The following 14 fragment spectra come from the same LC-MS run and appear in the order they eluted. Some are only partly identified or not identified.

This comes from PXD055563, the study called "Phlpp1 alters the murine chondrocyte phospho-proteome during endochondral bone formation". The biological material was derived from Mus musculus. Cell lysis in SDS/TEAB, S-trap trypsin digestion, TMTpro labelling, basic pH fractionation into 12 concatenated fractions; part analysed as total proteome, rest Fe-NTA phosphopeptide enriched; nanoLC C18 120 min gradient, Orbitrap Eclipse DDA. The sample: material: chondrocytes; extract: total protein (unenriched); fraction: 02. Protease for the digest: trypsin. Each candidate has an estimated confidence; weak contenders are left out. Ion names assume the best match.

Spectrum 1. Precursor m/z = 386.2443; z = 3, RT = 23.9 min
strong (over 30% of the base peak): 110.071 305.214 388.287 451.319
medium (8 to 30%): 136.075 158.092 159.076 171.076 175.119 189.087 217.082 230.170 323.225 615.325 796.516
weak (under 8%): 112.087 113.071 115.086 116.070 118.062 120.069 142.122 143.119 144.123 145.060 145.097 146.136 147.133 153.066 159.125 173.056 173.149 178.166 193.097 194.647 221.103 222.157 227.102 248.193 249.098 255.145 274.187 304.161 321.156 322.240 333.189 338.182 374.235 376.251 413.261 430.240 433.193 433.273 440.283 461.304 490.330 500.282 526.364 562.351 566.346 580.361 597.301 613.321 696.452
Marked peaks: -
Ranking: none found

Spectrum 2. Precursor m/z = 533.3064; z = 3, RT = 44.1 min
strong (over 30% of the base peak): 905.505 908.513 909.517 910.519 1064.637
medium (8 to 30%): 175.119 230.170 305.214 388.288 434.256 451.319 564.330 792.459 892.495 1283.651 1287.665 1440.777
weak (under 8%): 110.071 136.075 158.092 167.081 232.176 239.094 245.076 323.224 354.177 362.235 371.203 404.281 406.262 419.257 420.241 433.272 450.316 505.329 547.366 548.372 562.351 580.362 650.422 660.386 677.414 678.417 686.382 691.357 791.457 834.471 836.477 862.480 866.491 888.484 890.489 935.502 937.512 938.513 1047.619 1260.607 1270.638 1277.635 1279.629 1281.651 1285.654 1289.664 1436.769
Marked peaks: -
Ranking: not identified

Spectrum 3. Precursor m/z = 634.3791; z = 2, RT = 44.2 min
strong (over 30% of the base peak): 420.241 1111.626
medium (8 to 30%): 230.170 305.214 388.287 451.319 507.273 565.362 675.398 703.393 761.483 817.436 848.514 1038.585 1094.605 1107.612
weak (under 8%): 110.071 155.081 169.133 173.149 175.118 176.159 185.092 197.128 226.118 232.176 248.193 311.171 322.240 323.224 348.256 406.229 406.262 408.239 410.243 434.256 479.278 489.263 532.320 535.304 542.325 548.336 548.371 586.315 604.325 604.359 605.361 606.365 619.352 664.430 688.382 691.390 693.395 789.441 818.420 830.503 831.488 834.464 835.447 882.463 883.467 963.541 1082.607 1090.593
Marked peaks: -
Ranking: unknown

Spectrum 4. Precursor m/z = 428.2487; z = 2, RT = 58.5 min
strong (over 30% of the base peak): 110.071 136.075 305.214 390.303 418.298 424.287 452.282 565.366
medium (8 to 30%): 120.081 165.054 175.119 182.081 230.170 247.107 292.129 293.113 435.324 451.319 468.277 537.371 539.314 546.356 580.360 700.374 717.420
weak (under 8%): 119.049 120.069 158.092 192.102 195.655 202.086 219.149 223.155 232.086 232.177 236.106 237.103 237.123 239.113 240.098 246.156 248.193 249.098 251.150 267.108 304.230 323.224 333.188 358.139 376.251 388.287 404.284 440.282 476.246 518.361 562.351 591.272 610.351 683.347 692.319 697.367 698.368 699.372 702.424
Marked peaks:
175.12 → y1 +R
246.16 → y2 +A
539.31 → b4
610.35 → b5 +A
158.09 → y1-NH3
Ranking:
1) (ac)-PSRRAAR 35%

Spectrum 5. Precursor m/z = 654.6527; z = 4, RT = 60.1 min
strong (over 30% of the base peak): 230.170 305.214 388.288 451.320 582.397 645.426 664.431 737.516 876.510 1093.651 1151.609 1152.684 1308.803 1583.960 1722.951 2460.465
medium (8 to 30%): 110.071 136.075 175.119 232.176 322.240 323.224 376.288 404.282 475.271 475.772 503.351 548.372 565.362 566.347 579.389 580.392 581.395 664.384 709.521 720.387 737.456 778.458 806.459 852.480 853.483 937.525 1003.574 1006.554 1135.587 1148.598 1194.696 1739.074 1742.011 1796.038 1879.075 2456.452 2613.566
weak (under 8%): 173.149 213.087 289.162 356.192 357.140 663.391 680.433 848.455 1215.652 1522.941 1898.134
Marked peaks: -
Ranking: no peptide assigned

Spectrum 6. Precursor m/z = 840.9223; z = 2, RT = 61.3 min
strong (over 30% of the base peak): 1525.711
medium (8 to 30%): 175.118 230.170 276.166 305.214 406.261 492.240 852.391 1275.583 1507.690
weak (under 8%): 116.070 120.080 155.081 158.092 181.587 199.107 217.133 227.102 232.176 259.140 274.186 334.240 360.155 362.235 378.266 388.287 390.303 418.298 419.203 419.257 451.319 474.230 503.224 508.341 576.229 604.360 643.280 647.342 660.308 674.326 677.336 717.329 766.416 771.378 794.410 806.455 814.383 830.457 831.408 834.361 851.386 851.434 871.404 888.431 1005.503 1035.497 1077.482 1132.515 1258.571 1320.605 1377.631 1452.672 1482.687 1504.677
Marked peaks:
175.12 → y1 +R
276.17 → y2 +T
492.24 → y4 +SE
851.39 → y7 +PFD
1077.48 → y9 +PE
1275.58 → y11 +PT
406.26 → b1 +(tmtpro)-T
604.36 → b3 +PT
830.46 → b5 +PE
158.09 → y1-NH3
259.14 → y2-NH3
474.23 → y4-H2O
834.36 → y7-NH3
378.27 → a1
360.16 → int(PFD)
576.23 → int(PFDSE)
120.08 → F immonium
305.21 → cleaved tag
Ranking:
1) (tmtpro)-TPTPEPFDSETR 85%

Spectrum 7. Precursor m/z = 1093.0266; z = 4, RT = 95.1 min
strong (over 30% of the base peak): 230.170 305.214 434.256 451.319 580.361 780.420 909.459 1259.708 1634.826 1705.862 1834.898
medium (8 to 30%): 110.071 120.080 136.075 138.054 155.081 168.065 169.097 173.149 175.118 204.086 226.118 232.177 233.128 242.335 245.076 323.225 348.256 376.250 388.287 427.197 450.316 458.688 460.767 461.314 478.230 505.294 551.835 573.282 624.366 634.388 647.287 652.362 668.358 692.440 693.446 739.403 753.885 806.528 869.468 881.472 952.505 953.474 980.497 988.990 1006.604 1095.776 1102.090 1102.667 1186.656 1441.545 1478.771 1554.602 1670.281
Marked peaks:
451.32 → y1 +K(tmtpro)
580.36 → y2 +E
693.45 → y3 +L
806.53 → y4 +L
1006.60 → y6 +AE
461.31 → b1 +(tmtpro)-R
460.77 → b5²⁺
1259.71 → b8 +PIE
753.89 → b10²⁺ +SC(cam)
1634.83 → b11 +Q
1705.86 → b12 +A
1834.90 → b13 +E
953.47 → b14²⁺ +A
988.99 → b15²⁺ +A
226.12 → int(GPA)
120.08 → F immonium
305.21 → cleaved tag
Ranking:
1) (tmtpro)-RPQFSPIESC(cam)QAEAAAASNGTGDEEDDGPAAELLEK(tmtpro) 90%

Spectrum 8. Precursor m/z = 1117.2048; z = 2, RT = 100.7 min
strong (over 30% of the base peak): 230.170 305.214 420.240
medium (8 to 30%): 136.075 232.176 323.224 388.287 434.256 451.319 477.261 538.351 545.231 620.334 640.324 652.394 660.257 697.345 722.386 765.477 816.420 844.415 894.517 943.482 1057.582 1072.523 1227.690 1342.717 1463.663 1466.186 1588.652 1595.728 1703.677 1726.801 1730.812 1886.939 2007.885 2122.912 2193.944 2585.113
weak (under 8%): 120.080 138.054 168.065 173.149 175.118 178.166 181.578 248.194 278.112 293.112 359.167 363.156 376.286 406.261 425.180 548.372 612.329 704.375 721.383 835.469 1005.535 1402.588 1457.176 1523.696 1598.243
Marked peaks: -
Ranking: unknown

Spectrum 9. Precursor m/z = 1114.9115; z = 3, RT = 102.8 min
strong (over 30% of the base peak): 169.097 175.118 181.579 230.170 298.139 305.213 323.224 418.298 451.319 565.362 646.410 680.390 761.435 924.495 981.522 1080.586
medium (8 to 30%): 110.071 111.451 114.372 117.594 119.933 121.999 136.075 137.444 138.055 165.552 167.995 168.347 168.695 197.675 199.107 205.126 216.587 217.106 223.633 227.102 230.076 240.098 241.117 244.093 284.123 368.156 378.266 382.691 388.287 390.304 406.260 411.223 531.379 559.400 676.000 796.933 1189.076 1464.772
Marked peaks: -
Ranking: no confident match
Some peaks fit a peptide that may have been co-isolated: (tmtpro)-LIDDYGVEEEPAELPEGTSLTVDNK(tmtpro) (3+), giving y1 451.32, b2 531.38, y2 565.36, b3 646.41, y3 680.39, b4 761.44, b5 924.50, b6 981.52, b7 1080.59

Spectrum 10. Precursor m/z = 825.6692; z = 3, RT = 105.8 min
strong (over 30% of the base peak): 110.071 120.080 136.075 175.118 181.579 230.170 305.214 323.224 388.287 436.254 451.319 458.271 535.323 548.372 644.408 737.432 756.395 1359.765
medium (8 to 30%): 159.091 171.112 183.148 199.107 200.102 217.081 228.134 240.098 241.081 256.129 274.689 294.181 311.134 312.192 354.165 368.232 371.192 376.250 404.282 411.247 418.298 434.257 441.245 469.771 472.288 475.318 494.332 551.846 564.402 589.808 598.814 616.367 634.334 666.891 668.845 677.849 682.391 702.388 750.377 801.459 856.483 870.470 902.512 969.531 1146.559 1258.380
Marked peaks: -
Ranking: not identified

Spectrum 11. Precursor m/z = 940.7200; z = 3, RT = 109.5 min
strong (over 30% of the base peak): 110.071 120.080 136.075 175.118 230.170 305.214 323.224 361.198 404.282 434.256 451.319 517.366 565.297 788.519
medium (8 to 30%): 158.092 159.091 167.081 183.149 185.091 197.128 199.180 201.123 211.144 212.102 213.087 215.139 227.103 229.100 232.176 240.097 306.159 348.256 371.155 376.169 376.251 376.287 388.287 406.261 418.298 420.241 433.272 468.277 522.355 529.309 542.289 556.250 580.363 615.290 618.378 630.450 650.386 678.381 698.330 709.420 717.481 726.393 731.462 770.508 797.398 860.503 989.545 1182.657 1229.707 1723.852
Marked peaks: -
Ranking: none found

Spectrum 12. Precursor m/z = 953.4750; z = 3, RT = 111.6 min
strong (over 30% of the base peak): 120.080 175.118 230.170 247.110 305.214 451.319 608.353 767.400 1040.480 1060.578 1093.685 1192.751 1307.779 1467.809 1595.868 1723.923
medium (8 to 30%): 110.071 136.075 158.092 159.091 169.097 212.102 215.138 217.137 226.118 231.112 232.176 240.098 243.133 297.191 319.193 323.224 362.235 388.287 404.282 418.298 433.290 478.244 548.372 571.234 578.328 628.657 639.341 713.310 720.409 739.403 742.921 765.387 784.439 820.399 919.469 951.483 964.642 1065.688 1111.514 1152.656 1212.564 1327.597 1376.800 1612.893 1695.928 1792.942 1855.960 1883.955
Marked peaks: -
Ranking: no confident match

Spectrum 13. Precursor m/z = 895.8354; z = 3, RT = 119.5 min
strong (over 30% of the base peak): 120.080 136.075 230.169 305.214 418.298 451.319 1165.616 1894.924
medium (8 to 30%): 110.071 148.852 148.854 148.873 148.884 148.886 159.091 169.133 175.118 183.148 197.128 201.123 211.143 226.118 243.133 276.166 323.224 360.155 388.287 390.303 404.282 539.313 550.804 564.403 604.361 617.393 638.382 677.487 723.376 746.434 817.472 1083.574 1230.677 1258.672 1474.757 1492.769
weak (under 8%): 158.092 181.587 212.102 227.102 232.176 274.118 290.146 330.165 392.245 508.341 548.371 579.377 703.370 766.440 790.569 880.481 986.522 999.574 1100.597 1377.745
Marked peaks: -
Ranking: none found

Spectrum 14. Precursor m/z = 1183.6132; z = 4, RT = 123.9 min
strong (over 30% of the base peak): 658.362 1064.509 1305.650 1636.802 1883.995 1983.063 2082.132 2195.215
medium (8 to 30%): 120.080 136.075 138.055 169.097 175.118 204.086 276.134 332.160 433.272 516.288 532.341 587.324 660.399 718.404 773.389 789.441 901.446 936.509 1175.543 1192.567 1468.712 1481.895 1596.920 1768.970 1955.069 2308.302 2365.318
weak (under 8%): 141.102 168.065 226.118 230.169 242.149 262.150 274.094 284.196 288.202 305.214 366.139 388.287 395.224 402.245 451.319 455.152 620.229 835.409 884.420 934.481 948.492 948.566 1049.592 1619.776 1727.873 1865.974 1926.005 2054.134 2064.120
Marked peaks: -
Ranking: no peptide assigned